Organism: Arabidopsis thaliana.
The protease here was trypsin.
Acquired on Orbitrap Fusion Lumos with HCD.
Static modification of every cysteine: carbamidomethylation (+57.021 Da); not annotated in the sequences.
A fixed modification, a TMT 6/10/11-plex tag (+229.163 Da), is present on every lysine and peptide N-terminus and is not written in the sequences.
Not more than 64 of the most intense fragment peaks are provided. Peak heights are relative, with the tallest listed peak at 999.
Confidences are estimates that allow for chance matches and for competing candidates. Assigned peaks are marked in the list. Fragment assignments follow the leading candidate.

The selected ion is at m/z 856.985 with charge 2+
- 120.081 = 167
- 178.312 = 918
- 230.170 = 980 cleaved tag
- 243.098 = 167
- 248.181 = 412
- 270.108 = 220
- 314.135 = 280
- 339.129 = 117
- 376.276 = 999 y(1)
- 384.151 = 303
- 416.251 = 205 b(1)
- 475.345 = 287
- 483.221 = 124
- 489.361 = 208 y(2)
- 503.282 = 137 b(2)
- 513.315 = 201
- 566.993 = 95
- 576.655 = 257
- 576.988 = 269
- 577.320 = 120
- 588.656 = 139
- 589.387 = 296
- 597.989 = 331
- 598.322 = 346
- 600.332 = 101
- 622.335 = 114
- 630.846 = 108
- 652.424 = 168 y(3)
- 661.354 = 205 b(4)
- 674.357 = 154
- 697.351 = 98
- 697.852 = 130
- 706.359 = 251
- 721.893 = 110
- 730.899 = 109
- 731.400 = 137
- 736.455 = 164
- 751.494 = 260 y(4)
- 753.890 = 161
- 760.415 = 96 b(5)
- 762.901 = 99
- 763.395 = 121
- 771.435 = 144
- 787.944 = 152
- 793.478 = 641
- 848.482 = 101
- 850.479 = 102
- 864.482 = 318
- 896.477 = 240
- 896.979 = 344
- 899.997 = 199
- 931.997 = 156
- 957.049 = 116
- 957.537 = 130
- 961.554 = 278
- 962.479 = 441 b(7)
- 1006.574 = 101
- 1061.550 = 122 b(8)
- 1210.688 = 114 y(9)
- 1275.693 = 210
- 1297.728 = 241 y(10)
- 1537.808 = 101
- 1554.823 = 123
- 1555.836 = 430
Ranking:
1. WSASVSDVYLK (confidence 0.99)
Modifications: only the fixed ones
Formula: C74[13C]8H127N15[15N]2O22
Calculated mass: 1711.9551 Da
Matched intensity: 28%
Bonds covered: 8 of 10
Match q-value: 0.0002
Measured neutral mass: 1711.955 Da